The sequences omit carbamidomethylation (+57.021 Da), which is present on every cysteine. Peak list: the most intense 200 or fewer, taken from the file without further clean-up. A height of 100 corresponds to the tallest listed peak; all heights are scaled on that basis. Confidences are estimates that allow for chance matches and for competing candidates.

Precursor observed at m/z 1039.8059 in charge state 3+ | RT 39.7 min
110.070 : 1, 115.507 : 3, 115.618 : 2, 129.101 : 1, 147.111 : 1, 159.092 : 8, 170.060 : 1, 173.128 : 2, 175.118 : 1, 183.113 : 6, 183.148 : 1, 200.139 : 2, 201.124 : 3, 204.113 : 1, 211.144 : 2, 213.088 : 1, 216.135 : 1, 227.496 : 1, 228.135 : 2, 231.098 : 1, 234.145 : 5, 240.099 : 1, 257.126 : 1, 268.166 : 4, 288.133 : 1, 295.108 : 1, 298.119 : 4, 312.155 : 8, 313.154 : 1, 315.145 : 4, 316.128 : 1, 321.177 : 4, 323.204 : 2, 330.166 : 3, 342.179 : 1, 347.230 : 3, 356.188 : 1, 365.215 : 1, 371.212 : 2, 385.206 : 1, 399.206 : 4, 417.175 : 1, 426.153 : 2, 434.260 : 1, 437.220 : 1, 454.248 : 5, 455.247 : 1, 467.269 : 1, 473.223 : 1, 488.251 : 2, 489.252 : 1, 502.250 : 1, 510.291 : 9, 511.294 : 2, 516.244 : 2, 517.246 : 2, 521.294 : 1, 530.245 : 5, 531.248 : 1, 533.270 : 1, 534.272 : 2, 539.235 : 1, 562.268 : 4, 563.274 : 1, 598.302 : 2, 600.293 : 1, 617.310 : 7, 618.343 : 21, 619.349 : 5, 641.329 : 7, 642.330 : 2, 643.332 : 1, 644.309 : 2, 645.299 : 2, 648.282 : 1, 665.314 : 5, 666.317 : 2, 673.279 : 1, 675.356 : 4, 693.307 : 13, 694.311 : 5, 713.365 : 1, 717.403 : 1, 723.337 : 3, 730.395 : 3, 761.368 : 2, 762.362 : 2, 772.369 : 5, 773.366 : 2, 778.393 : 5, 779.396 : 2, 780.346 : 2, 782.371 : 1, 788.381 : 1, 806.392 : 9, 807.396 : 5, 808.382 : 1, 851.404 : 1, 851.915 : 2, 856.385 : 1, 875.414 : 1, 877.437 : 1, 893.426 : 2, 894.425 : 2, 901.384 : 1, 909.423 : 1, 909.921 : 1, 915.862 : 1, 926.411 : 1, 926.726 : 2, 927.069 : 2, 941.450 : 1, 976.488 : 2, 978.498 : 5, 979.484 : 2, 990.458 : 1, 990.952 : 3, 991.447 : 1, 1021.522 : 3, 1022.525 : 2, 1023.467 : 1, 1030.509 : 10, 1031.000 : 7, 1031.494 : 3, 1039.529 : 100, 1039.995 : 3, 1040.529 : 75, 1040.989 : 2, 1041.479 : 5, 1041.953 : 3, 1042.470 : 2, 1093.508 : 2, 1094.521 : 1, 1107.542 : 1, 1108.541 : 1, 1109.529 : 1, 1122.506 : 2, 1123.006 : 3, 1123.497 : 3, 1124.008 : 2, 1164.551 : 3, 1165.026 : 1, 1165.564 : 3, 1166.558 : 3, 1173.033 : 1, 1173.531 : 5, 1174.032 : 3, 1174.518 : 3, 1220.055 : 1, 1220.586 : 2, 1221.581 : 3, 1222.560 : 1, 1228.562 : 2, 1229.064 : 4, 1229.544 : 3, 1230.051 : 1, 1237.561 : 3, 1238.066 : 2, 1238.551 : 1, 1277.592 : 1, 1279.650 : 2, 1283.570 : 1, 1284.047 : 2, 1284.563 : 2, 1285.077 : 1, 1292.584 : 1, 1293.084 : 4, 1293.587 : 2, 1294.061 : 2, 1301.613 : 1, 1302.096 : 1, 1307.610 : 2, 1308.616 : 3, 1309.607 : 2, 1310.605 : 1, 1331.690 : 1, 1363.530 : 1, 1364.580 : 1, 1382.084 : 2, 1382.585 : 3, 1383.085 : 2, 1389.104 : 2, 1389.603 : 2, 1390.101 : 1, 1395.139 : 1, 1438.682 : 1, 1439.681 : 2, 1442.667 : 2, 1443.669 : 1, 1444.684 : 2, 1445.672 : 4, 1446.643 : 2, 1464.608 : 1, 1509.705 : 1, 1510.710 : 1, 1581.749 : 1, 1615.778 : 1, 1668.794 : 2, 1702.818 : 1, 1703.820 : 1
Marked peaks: 147.11 -> y(1) +K, 234.15 -> y(2) +S, 321.18 -> y(3) +S, 434.26 -> y(4) +L, 521.29 -> y(5) +S, 618.34 -> y(6) +P, 717.40 -> y(7) +V, 877.44 -> y(8) +C, 978.50 -> y(9) +T, 1093.51 -> y(10) +N[Deamidated], 1164.55 -> y(11) +A, 1221.58 -> y(12) +G, 1308.62 -> y(13) +S, 1445.67 -> y(14) +H, 723.34 -> y(14)(2+), 1615.78 -> y(16) +GI, 808.38 -> y(16)(2+), 1702.82 -> y(17) +S, 851.92 -> y(17)(2+), 909.42 -> y(18)(2+) +D, 990.95 -> y(19)(2+) +Y, 1041.48 -> y(20)(2+) +T, 1123.01 -> y(21)(2+) +Y, 1173.53 -> y(22)(2+) +T, 1237.56 -> y(23)(2+) +Q, 201.12 -> b(2) +VT, 330.17 -> b(3) +E, 516.24 -> b(4) +W, 644.31 -> b(5) +Q, 772.37 -> b(6) +Q, 129.10 -> y(1)-H2O, 216.14 -> y(2)-H2O, 1165.03 -> y(22)-NH3(2+), 1228.56 -> y(23)-H2O(2+), 1229.06 -> y(23)-NH3(2+), 1292.58 -> y(24)-H2O(2+), 1293.08 -> y(24)-NH3(2+), 183.11 -> b(2)-H2O, 312.16 -> b(3)-H2O, 856.39 -> b(7)-NH3, 1283.57 -> b(10)-NH3, 173.13 -> a(2), 488.25 -> a(4), 385.21 -> int PSLS, 417.18 -> int TEW, 110.07 -> imm H, 159.09 -> imm W, 489.25 -> a(4)+i, 619.35 -> y(6)+i, 773.37 -> b(6)+i, 909.92 -> y(18)(2+)+i, 991.45 -> y(19)(2+)+i, 1165.56 -> y(11)+i, 1166.56 -> y(11)+2i, 1174.03 -> y(22)(2+)+i, 1238.07 -> y(23)(2+)+i, 1293.59 -> y(24)-NH3(2+)+i, 1703.82 -> y(17)+i
Match: VTEWQQTYTYDSGIHSGAN[Deamidated]TCVPSLSSK (confident)
Formula: C134H201N35O49S | Calculated mass: 3116.4033 Da | Error: -2.4 ppm | Matched intensity: 26% | Bond coverage: 25 of 27 | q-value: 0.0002

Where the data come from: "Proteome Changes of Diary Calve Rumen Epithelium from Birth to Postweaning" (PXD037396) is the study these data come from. Species of origin: Bos taurus. Recorded for this sample: strain: Holstein; material: rumen epithelium. Enzymatic digestion was performed using trypsin. Instrument used: Q Exactive HF. Fragmentation used: HCD.